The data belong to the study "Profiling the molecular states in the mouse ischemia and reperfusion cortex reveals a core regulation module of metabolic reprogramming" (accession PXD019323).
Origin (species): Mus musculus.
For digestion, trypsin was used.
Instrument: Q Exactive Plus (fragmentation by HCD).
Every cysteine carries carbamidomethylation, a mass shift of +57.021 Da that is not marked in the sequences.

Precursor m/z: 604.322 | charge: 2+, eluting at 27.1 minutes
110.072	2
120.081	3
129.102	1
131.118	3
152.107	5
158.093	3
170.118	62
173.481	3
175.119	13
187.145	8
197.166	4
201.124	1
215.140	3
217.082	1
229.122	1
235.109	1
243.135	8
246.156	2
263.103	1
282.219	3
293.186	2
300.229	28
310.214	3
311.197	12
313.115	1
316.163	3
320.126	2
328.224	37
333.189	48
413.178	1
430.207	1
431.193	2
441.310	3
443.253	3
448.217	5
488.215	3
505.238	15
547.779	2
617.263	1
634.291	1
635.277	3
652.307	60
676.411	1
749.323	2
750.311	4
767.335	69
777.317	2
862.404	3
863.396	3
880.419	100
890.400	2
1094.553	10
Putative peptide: LK[+86.0368]IDFGDSAR (0.90)
Mods: hydroxyisobutyrylation on K2
Calculated mass: 1206.6245 Da
Bonds covered: 9 of 9
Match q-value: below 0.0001
Protein: Guanine nucleotide-binding protein G(i) subunit alpha-1 (Gnai1, B2RSH2)
Protein positions: 91-100
Organism: Mus musculus
Observed mass: 1206.629 Da
Order not shown by the fragments: none
Labelled peaks: 880.419 -> y8, 767.335 -> y7, 652.307 -> y6, 333.189 -> y3, 328.224 -> b2, 300.229 -> a2, 505.238 -> y5, 175.119 -> y1, 311.197 -> b2-NH3, 1094.553 -> y9, 448.217 -> y4, 750.311 -> y7-NH3, 443.253 -> int(K[+86.0368]ID), 488.215 -> y5-NH3, 158.093 -> y1-NH3, 120.081 -> F immonium, 862.404 -> y8-H2O, 635.277 -> y6-NH3, 441.310 -> b3, 863.396 -> y8-NH3, 310.214 -> b2-H2O, 316.163 -> y3-NH3, 246.156 -> y2, 431.193 -> y4-NH3, 547.779 -> y9^2, 749.323 -> y7-H2O, 320.126 -> int(DFG), 235.109 -> int(DF-CO), 430.207 -> y4-H2O, 263.103 -> int(DF), 634.291 -> y6-H2O